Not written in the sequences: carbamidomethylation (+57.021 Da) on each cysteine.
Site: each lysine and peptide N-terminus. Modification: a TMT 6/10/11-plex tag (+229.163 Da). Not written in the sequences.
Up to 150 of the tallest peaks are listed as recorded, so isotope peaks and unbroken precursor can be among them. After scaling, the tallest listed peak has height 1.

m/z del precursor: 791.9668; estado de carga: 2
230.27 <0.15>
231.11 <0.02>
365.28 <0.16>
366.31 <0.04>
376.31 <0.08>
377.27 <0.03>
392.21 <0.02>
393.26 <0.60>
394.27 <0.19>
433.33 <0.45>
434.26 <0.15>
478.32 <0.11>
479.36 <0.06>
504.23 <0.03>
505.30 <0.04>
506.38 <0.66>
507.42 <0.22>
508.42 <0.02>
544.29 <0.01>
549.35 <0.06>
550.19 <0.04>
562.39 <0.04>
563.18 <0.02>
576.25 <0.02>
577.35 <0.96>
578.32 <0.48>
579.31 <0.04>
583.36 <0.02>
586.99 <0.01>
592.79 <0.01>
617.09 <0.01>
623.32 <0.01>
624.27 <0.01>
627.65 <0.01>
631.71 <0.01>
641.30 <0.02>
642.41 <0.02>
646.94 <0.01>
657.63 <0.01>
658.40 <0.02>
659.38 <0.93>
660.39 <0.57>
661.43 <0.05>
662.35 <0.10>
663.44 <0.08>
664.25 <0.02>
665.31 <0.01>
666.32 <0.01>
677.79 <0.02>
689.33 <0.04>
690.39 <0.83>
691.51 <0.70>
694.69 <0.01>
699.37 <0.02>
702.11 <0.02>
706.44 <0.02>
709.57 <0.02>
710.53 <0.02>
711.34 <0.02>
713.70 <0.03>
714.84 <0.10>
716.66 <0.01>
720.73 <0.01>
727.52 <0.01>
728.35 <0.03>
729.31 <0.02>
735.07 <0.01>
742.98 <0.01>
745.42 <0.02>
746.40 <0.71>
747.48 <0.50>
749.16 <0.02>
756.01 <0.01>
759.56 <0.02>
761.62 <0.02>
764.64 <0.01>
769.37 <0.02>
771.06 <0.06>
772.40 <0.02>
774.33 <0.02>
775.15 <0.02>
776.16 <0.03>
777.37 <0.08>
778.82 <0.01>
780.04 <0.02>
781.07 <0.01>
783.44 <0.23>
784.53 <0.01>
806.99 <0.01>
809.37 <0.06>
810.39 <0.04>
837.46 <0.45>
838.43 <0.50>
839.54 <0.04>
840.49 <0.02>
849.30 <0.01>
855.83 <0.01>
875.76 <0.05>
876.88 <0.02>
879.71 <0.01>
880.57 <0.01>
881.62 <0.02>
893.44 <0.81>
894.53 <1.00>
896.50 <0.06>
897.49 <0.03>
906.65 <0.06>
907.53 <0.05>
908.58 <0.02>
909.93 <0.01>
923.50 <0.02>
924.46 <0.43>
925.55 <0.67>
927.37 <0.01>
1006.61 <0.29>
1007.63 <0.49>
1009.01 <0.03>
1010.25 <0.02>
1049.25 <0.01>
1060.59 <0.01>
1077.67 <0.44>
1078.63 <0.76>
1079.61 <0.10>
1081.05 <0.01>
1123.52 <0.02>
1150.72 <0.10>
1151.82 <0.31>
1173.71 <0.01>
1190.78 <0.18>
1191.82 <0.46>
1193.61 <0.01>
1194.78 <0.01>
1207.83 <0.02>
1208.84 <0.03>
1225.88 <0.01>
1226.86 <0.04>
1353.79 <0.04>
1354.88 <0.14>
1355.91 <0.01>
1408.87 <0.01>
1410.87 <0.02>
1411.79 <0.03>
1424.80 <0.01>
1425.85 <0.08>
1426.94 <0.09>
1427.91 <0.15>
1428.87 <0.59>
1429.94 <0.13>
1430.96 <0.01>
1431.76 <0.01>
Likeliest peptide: YIAIFSPEGK
Est. probability: 0.99
Calculated monoisotopic mass: 1581.9172 Da
Precursor mass error: +1.2 ppm
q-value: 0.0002
Source protein: Proteasome subunit alpha type-6-B (PAPYR_4888, A0ABQ8UIP3)
Residues: 1683-1692
Neutral mass: 1581.919 Da
Order not shown by the fragments: none
Marked peaks: {"577.35": "b3", "659.38": "y4", "690.39": "b4", "893.44": "y6", "746.40": "y5", "506.38": "b2", "393.26": "b1", "578.32": "b3 isotope", "837.46": "b5", "433.33": "y2", "1077.67": "y8", "924.46": "b6", "1006.61": "y7", "507.42": "b2 isotope", "394.27": "b1 isotope", "1190.78": "y9", "365.28": "a1", "434.26": "y2 isotope", "478.32": "a2", "1150.72": "b8", "662.35": "a4", "376.31": "y1", "906.65": "b6-H2O", "896.50": "a6", "549.35": "a3", "562.39": "y3", "728.35": "y5-H2O", "377.27": "y1 isotope", "642.41": "y4-NH3", "641.30": "y4-H2O"}

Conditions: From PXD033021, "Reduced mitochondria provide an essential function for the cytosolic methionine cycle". Species: Paratrimastix pyriformis. Experimental condition: material: cells; tmt channels: differential centrifugation subcellular fractions (LOPIT). The proteins were cleaved with trypsin. Spectra were recorded on Orbitrap Fusion using CID fragmentation. Fragments were measured at unit resolution, so match them within 0.5 m/z.